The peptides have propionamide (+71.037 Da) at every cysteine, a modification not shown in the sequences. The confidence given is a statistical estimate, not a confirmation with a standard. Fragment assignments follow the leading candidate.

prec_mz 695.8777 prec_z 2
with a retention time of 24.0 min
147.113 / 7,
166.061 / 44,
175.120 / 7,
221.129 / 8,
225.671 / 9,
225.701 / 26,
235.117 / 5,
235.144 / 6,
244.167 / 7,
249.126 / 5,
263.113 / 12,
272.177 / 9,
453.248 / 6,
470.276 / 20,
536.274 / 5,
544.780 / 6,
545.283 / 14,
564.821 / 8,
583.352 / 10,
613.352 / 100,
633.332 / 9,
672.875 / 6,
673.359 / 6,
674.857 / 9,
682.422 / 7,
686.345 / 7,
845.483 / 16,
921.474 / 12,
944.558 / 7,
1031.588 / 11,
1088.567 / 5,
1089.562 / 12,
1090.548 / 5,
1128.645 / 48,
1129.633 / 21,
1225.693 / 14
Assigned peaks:
175.12 → y1
470.28 → y4
583.35 → y5
682.42 → y6
845.48 → y7
944.56 → y8
1031.59 → y9
1128.65 → y10
564.82 → y10++
1225.69 → y11
613.35 → y11++
166.06 → b1
263.11 → b2
921.47 → b8
453.25 → y4-NH3
235.12 → a2
Proposed peptides:
- [+27.9949]-HPPSVYVLPPTR, 0.80
- something else, 0.20
Measured neutral mass: 1389.741 Da

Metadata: Protease: trypsin. Instrument: Orbitrap Exploris 240 (fragmentation by HCD).